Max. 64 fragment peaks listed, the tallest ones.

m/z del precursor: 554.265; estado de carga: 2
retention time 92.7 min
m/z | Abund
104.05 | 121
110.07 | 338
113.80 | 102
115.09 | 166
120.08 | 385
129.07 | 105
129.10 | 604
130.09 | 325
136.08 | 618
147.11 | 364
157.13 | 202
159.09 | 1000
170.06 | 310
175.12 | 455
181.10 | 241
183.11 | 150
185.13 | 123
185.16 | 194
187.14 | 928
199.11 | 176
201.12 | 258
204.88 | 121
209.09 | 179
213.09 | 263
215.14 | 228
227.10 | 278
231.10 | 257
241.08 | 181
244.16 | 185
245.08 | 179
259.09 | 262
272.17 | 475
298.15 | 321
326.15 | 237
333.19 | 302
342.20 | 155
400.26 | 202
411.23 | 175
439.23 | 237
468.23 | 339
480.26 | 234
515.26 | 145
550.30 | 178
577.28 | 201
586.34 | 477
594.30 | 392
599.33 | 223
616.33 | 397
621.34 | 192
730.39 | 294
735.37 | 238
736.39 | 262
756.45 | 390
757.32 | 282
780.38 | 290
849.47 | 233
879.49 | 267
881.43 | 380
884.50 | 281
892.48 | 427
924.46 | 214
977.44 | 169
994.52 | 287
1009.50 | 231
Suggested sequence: EPTWNFWK
Certainty: confident, 99%
Molecular formula: C55H70N12O13; Theoretical neutral mass: 1106.5185 Da; Share of listed intensity explained: 29%; Species: Homo sapiens; Observed mass: 1106.515 Da
Marked peaks: 120.08 F immonium, 129.10 y1-18, 130.09 y1-17, 147.11 y1, 159.09 W immonium, 199.11 a2, 209.09 b2-18, 227.10 b2, 333.19 y2, 480.26 y3, 577.28 y4-17, 594.30 y4, 757.32 b6-18, 780.38 y5, 881.43 y6

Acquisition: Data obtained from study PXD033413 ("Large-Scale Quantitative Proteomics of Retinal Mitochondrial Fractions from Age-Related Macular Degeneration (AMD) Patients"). Source species: Homo sapiens. Digest: trypsin. The instrument used was Orbitrap Fusion Lumos.